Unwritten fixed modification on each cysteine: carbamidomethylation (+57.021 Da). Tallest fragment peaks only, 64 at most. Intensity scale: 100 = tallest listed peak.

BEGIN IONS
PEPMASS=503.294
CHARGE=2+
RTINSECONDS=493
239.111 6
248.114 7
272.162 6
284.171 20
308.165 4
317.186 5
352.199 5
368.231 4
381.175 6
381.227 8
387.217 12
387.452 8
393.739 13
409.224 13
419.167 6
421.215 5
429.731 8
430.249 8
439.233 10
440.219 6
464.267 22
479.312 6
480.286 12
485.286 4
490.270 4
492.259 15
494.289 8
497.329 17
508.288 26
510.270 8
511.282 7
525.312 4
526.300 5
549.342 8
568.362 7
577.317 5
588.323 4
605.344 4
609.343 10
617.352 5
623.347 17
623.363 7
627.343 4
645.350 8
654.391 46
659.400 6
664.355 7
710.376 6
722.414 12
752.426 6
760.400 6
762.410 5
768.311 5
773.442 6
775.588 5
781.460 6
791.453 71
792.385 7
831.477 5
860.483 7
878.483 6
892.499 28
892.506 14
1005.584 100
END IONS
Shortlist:
* LTHSALVHK, 99%
Modified residues: none | Intensity explained: 52% | Organism: Flavobacterium johnsoniae | Residues the ladder does not order: none
Peak assignments: 284.17: y2; 654.39: y6; 791.45: y7; 892.50: y8; 352.20: b3; 439.23: b4; 510.27: b5; 623.35: b6; 722.41: b7; 430.25: b8^2; 773.44: y7-H2O; 387.22: y7-H2O^2; 421.22: b4-H2O; 492.26: b5-H2O; 605.34: b6-H2O; 494.29: prec-H2O^2; 1005.58: prec; 272.16: int SAL

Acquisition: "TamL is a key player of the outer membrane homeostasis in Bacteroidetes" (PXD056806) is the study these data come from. Sample species: Flavobacterium johnsoniae. Recorded for this sample: medium: CYE medium. Proteins were digested with trypsin. Mass spectrometer used: timsTOF Pro.